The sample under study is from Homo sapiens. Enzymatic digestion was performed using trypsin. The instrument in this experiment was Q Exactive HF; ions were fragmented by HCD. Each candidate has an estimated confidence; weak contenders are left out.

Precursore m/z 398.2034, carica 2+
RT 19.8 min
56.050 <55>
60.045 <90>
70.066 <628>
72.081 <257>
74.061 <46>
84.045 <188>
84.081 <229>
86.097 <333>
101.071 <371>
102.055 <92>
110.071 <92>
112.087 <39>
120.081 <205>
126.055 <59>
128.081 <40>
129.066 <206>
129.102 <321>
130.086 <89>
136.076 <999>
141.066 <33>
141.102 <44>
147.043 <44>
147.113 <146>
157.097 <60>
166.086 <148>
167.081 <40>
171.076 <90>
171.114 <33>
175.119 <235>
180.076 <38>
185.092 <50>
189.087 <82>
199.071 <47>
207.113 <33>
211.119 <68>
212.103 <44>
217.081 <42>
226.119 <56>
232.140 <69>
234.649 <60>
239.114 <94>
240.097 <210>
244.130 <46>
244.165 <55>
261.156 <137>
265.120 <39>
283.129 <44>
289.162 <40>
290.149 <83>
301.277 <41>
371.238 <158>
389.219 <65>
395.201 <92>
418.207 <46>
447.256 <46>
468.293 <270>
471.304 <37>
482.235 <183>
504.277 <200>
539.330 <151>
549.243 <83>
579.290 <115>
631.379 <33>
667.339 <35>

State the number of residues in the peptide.
Peptide length = 8 residues.

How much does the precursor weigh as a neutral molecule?
Applying (m/z − 1.00728) × 2 yields 794.392 Da.

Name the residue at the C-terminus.
K = lysine.

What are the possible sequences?
GAYGSVNK (99%)

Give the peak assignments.
60.05 immonium S | 72.08 immonium V | 84.08 immonium K-NH3 | 101.07 a2+ | 129.07 b2+ | 129.10 y1-H2O+ | 130.09 y1-NH3+ | 136.08 immonium Y | 147.11 y1+ | 244.13 y2-NH3+ | 261.16 y2+ | 447.26 y4+ | 504.28 y5+ | 667.34 y6+